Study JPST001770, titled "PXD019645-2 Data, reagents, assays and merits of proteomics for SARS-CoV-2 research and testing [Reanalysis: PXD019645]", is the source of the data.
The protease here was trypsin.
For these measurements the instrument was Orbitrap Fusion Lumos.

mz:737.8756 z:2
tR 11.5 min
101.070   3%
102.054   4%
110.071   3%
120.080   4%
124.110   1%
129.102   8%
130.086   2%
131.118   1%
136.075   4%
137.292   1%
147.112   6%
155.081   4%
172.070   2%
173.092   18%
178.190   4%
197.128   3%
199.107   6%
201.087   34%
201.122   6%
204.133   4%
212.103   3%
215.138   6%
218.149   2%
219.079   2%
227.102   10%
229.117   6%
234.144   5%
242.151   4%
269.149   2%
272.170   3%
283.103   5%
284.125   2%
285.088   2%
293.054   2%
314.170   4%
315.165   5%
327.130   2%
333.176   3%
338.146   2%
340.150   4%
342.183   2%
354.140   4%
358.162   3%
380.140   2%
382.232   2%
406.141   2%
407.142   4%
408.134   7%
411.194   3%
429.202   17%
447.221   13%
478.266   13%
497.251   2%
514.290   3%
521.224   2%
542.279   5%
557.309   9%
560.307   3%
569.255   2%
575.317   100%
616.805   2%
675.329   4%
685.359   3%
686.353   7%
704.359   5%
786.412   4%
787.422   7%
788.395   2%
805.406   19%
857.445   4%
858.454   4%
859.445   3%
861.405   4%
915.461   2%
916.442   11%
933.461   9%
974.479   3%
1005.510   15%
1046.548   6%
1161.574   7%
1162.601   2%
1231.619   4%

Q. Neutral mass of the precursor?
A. Take the m/z, subtract 1.00728, multiply what remains by 2, and you get 1473.737 Da.

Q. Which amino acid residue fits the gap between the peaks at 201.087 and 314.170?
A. The observed gap, 113.083, agrees with the residue mass of leucine or isoleucine (L/I), 113.084.

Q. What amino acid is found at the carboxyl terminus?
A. Lysine, i.e. K.

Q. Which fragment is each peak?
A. y1 (147.112), y2 (234.144), y4 (478.266), y5 (575.317), y6 (704.359), y7 (805.406), y8 (933.461), y9 (1046.548), y10 (1161.574), b2 (201.087), b3 (314.170), b5 (542.279), y1-H2O (129.102), y1-NH3 (130.086), y5-H2O (557.309), y6-H2O (686.353), y8-H2O (915.461), y8-NH3 (916.442), a2 (173.092), internal-EP-CO (199.107), internal-LD-CO (201.122), internal-EP (227.102), internal-LD (229.117), internal-LQ (242.151), internal-ELD-H2O (340.150), internal-ELD (358.162), Imm-Q (101.070), Imm-E (102.054), Imm-F (120.080)

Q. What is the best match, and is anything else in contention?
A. AELDLQTEPPFSK, probability 0.99

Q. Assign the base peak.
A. Ion: y5. m/z: 575.317. Corresponds to the last 5 residues (PPFSK), charge 1+.

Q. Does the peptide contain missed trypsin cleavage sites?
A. Count: 0.

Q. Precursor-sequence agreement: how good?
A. That is an error of +1.0 ppm, since the calculated m/z is 737.8748.

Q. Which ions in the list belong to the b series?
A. b2, b3 and b5.